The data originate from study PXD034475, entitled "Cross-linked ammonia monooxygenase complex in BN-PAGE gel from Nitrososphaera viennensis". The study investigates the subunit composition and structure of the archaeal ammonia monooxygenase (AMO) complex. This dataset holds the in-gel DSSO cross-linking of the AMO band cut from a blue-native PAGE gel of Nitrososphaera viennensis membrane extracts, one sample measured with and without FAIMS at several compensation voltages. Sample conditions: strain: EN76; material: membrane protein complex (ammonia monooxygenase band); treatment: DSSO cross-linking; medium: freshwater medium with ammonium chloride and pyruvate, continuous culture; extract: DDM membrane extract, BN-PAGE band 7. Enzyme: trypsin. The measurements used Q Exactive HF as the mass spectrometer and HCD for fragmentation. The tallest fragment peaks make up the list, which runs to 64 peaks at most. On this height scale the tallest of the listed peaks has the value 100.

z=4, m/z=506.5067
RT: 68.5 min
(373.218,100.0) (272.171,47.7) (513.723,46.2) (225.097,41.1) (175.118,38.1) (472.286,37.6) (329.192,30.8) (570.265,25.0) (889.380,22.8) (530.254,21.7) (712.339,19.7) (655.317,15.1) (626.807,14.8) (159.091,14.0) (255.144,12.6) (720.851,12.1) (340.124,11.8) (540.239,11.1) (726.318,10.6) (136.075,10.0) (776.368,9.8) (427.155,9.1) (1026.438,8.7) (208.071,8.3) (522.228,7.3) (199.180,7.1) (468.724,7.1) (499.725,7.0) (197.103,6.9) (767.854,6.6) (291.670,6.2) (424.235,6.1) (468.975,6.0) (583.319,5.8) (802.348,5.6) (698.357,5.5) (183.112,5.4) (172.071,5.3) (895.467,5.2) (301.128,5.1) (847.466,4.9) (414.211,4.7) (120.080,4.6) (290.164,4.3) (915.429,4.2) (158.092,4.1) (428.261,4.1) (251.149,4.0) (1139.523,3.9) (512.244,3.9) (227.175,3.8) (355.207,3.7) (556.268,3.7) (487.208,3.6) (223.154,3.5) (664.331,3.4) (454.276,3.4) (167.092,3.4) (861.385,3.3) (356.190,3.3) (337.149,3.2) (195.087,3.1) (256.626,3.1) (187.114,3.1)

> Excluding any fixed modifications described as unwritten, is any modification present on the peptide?
Modifications to report: none.

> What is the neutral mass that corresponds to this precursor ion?
The expression (m/z − 1.00728) × 4 evaluates to 2021.998 Da.

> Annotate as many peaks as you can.
* 136.075 = imm Y
* 158.092 = y1-NH3+
* 159.091 = imm W
* 172.071 = internal-GN
* 175.118 = y1+
* 187.114 = y3++
* 197.103 = a2+
* 199.180 = internal-IL-CO
* 223.154 = internal-HI-CO
* 225.097 = b2+
* 227.175 = internal-IL
* 251.149 = internal-HI
* 255.144 = y2-NH3+
* 272.171 = y2+
* 291.670 = y5-H2O++
* 301.128 = internal-YH
* 340.124 = b3+
* 355.207 = y3-H2O+
* 356.190 = y3-NH3+
* 373.218 = y3+
* 414.211 = internal-YHI
* 427.155 = b4+
* 454.276 = y4-H2O+
* 472.286 = y4+
* 487.208 = internal-WYH
* 512.244 = a5+
* 513.723 = b8++
* 522.228 = b5-H2O+
* 540.239 = b5+
* 570.265 = b9++
* 583.319 = y5-NH3+
* 626.807 = b10++
* 655.317 = b11++
* 712.339 = b12++
* 726.318 = b6+
* 767.854 = b13-NH3++
* 776.368 = b13++
* 861.385 = a7+
* 889.380 = b7+
* 1026.438 = b8+
* 1139.523 = b9+

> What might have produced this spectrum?
SHDSLWYHILGNQVTPR
Match probability: 0.99
Next best: none close

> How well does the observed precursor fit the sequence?
The calculated m/z equals 506.5091; accordingly, the error equals -4.7 ppm.

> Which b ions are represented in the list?
b2, b3, b4, b5, b6, b7, b8, b9, b10, b11, b12 and b13.